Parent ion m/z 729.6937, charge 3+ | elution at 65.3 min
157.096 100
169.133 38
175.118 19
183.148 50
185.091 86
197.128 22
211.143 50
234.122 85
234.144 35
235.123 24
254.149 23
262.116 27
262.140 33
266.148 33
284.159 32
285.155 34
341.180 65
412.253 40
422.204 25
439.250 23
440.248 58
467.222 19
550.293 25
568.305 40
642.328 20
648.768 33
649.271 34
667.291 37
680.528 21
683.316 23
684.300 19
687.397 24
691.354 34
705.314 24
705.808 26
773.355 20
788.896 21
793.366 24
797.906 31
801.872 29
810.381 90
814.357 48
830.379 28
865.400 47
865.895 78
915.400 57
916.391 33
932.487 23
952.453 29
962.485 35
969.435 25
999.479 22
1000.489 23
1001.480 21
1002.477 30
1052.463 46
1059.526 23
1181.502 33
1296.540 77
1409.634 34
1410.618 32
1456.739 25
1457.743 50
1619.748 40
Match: SPVGVQPILN[+0.9840]EHTFC[+71.0371]AGMSK
Certainty: high, 99%
Alternatives: none
Bond coverage: 14 of 19
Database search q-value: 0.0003
Measured neutral mass: 2186.059 Da
Peak assignments: {"y2+ +SK": 234.144, "y4+ +GM": 422.204, "y6+ +C[+71.0371]A": 667.291, "y7+ +F": 814.357, "y8+ +T": 915.400, "y9+ +H": 1052.463, "y10+ +E": 1181.502, "y11+ +N[+0.9840]": 1296.540, "y11++": 648.768, "y12++ +L": 705.314, "y14+ +PI": 1619.748, "y14++": 810.381, "y17++ +GVQ": 952.453, "b2+ +SP": 185.091, "b3+ +V": 284.159, "b4+ +G": 341.180, "b5+ +V": 440.248, "b6+ +Q": 568.305, "y6-H2O+": 649.271, "y14-NH3++": 801.872, "y15-H2O++": 865.400, "y15-NH3++": 865.895, "b3-H2O+": 266.148, "b6-H2O+": 550.293, "a2+": 157.096, "a5+": 412.253, "PV-CO internal": 169.133, "PI-CO internal": 183.148, "PV internal": 197.128, "PI internal": 211.143, "PVG internal": 254.149, "GVQ internal": 285.155, "PILN[+0.9840] internal": 439.250}

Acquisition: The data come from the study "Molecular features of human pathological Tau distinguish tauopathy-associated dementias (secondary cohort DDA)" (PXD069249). Sample from Homo sapiens. The sample: material: brain tissue, Brodmann area 39; extract: sarkosyl-insoluble fraction; clinical group: Pick's disease. Digestion of the proteins employed trypsin. For these measurements the instrument was Q Exactive HF and fragmentation was done by HCD.